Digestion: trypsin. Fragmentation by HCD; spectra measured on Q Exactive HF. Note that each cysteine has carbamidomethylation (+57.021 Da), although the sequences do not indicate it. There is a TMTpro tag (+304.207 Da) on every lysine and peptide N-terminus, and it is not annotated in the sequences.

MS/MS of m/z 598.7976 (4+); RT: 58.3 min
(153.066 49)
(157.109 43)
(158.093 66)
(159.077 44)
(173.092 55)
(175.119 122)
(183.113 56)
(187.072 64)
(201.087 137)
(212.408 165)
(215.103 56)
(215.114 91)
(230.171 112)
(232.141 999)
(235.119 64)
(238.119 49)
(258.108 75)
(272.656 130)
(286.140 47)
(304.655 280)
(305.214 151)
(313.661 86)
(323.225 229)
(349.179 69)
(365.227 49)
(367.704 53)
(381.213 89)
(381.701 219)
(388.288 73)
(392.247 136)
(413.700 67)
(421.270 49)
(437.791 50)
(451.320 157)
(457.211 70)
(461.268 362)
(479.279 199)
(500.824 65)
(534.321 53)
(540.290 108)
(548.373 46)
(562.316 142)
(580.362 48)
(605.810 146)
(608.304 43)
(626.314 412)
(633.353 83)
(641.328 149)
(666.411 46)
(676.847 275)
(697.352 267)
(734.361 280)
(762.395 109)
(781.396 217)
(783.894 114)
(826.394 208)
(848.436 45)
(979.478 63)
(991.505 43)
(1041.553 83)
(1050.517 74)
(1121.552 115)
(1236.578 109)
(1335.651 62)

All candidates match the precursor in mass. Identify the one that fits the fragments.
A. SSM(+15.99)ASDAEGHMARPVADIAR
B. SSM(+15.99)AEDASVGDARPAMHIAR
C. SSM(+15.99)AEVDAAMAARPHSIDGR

The peptide is SSM(+15.99)AEVDAAMAARPHSIDGR (C).

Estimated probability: 99%
Peaks accounted for:
y(1)+ 175.119
y(2)+ 232.141
y(7)+ 781.396
y(10)++ 540.290
y(11)++ 605.810
y(12)++ 641.328
y(13)++ 676.847
y(14)++ 734.361
y(15)++ 783.894
b(1)+ 392.247
b(2)+ 479.279
b(3)+ 626.314
b(4)+ 697.352
b(5)+ 826.394
y(1)-H2O+ 157.109
y(1)-NH3+ 158.093
y(2)-NH3+ 215.114
y(9)-NH3+ 991.505
y(13)-NH3+ 1335.651
b(2)-H2O+ 461.268
b(3)-CH4SO+ 562.316
b(3)-H2O+ 608.304
b(4)-CH4SO+ 633.353
b(5)-CH4SO+ 762.395
int. DA-CO 159.077
int. AE-CO 173.092
int. DA 187.072
int. AE 201.087
int. VD 215.103
int. PH 235.119
int. DAA 258.108
int. VDA 286.140
whole tag 305.214